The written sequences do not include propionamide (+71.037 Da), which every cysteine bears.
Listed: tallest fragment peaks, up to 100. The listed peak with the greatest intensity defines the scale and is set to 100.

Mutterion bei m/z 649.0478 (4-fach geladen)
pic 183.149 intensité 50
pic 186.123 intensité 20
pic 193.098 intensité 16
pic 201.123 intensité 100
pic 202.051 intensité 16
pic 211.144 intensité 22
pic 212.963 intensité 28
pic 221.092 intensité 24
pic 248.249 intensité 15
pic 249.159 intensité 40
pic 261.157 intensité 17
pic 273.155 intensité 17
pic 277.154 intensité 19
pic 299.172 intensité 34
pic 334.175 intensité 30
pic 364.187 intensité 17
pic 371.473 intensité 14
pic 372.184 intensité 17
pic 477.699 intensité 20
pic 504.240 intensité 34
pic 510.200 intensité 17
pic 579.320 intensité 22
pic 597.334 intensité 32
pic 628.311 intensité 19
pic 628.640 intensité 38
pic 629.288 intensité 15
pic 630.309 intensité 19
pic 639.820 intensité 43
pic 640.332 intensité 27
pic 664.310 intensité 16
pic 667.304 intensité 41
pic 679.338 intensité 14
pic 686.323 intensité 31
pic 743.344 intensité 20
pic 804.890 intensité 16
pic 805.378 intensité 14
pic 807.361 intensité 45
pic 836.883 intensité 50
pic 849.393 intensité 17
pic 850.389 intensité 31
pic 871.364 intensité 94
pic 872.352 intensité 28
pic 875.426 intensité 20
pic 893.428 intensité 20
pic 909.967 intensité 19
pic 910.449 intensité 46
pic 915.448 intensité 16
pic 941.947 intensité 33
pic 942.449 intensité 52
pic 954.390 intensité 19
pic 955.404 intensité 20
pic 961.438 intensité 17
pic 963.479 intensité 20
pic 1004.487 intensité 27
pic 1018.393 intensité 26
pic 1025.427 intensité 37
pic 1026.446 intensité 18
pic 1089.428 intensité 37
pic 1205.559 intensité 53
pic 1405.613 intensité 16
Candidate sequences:
1) TVYLVHNFTESGGVAM(+15.99)GM(+15.99)YNQDK (0.90)
Modified residues: oxidation on M16 and oxidation on M18
Error: -0.1 ppm
Matched intensity: 28%
Bonds covered: 7 of 22
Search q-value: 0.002
Neutral mass: 2592.162 Da
Residues the ladder does not order: T1-V2, L4-V14, G17-M18, N20-K23
Fragment assignments: b2 (201.123) | b3 (364.187) | y3-H2O (372.184) | y4 (504.240) | y5 (667.304) | y7-CH4SO (807.361) | y7 (871.364) | y8-CH4SO (954.390) | y8 (1018.393) | y9-CH4SO (1025.427) | y9 (1089.428)

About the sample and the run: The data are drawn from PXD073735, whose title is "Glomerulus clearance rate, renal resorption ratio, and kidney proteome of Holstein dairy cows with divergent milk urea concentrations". Biological source: Bos taurus. The sample: strain: German Holstein; material: kidney cortex and medulla; medium: total mixed ration, 15% crude protein. Protein cleavage by trypsin. Instrument used: Q Exactive HF.